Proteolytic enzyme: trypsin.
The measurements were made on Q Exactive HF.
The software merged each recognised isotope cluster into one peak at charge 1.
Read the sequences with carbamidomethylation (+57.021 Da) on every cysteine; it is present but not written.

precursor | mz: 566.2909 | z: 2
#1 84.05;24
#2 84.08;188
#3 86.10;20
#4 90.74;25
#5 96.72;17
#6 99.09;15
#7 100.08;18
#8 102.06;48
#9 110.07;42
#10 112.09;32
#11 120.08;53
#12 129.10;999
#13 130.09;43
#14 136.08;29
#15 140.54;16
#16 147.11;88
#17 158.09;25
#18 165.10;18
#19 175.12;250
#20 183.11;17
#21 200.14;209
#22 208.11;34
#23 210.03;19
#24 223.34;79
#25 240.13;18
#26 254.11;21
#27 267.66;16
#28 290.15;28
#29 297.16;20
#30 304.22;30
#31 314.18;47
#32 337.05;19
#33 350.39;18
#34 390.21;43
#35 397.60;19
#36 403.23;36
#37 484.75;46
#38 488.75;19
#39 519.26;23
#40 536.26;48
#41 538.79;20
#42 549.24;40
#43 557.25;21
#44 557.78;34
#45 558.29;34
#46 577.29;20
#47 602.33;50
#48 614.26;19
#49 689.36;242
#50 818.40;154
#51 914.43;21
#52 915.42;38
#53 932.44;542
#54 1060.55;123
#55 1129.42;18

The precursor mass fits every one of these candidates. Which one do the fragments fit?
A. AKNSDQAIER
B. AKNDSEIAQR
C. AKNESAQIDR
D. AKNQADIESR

Answer: C, AKNESAQIDR.

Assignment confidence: high, 99%
Assignments:
175.12,y_1 +R
290.15,y_2 +D
403.23,y_3 +I
602.33,y_5 +AQ
689.36,y_6 +S
818.40,y_7 +E
932.44,y_8 +N
1060.55,y_9 +K
200.14,b_2 +AK
314.18,b_3 +N
158.09,y_1-NH3
914.43,y_8-H2O
915.42,y_8-NH3
183.11,b_2-NH3
297.16,b_3-NH3
557.78,p-NH3++
84.05,immonium E-H2O
84.08,immonium K-NH3
86.10,immonium L/I
102.06,immonium E
112.09,immonium R-NH3